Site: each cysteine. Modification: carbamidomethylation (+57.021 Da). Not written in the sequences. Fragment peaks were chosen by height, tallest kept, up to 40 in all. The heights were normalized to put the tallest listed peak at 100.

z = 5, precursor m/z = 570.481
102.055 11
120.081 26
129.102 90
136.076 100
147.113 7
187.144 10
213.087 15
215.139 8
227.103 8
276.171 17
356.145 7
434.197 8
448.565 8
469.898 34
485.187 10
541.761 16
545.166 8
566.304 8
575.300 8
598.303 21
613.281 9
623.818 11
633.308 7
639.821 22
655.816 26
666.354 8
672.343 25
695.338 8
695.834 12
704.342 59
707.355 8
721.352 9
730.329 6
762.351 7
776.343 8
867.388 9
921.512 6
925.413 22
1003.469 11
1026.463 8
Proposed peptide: FKLNYKPEEEYPDLSKHNNHM[Oxidation]AK
Confidence in the match: almost certain
Formula: C127H190N34O39S; Bonds covered: 11 of 22; Protein's organism: Homo sapiens; Neutral mass: 2847.369 Da; Stretches of unproven order: F1-K2, L3-Y5, K6-E9, S15-K16, N18-A22
Fragment matches:
m/z 102.055: immonium E
m/z 120.081: immonium F
m/z 129.102: y_1-H2O
m/z 136.076: immonium Y
m/z 147.113: y_1
m/z 213.087: int. PD
m/z 227.103: int. PE
m/z 276.171: b_2
m/z 356.145: int. PEE
m/z 434.197: y_7++
m/z 469.898: y_12+++
m/z 485.187: int. PEEE
m/z 541.761: y_9++
m/z 566.304: y_10-CH4SO++
m/z 575.300: b_9++
m/z 598.303: y_10++
m/z 623.818: y_11-CH4SO++
m/z 639.821: b_10++
m/z 655.816: y_11++
m/z 666.354: b_5
m/z 672.343: y_12-CH4SO++
m/z 695.338: y_12-H2O++
m/z 695.834: y_12-NH3++
m/z 704.342: y_12++
m/z 721.352: b_11++
m/z 730.329: y_6
m/z 867.388: y_7
Apparently also in the isolation window: LTYEIEDEK (2+), giving b_2 215.139, y_5 633.308, y_6 762.351, y_7 925.413, y_8 1026.463

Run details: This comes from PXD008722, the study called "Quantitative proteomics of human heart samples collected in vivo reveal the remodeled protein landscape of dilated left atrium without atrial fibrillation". The origin of the sample is Homo sapiens. Conditions of this sample: material: right atrium biopsy; clinical group: mitral valve regurgitation; fraction: 7. Proteolytic enzyme: trypsin. Acquisition: HCD on Q Exactive.